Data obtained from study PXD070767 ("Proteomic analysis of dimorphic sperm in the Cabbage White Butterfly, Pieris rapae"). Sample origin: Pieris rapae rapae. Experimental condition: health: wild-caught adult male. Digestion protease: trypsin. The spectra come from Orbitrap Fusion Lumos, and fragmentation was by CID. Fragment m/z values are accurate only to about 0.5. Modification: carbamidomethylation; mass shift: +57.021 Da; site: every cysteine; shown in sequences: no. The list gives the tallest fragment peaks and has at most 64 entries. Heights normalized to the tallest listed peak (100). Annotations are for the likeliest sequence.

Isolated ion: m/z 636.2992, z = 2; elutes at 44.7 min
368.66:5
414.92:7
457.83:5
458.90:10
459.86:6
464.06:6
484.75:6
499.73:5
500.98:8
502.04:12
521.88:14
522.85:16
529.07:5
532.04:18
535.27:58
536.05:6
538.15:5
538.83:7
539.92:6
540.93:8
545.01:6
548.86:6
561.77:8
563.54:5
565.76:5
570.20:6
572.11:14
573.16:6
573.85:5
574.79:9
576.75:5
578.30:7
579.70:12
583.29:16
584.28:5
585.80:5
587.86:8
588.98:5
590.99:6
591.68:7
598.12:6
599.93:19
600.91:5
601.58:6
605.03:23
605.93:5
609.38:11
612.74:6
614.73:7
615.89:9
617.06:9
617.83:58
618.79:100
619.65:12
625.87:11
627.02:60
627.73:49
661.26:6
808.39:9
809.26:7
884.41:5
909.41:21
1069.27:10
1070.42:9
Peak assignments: 532.04 -> y5 | 661.26 -> y6 +E | 808.39 -> y7 +F | 909.41 -> y8 +T | 1069.27 -> y9 +C | 535.27 -> y9++ | 464.06 -> b4 | 627.02 -> precursor-H2O++
Peptide candidates:
- TTCTFEGNTLK (0.99)
Modifications: only the fixed ones
Formula: C53H86N14O20S
Calculated monoisotopic mass: 1270.5864 Da
Share of listed intensity explained: 23%
Bonds covered: 5 of 10
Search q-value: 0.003
Neutral mass: 1270.584 Da
Order not fixed by the main ion series: G7-K11